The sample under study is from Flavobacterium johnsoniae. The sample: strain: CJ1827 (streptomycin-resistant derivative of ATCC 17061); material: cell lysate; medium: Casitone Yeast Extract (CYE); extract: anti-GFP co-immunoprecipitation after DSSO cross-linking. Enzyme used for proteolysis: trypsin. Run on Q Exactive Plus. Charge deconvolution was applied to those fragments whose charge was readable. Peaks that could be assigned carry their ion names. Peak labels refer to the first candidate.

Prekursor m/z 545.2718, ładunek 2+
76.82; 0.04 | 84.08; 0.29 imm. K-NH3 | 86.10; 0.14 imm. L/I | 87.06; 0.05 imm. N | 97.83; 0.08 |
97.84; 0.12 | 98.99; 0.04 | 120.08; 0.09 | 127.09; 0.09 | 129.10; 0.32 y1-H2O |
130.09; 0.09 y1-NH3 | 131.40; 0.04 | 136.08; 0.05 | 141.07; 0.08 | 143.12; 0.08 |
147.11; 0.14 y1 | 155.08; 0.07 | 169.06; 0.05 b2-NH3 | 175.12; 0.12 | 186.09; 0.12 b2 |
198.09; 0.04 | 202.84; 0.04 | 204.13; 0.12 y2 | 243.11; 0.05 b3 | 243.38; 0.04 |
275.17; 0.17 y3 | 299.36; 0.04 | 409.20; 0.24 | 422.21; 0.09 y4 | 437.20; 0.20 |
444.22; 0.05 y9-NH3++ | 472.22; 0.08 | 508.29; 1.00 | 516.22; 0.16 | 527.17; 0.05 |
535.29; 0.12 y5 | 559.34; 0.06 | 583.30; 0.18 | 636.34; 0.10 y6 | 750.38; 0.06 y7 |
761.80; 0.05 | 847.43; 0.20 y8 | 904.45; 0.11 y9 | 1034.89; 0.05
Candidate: ANGPNTLM(+15.99)AGK
Certainty: very high
Molecular formula: C44H76N14O16S | Monoisotopic mass: 1088.5284 Da | Matched intensity: 42% | Bonds covered: 9 of 10 | Precursor neutral mass: 1088.529 Da | Residues the ladder does not order: A1-N2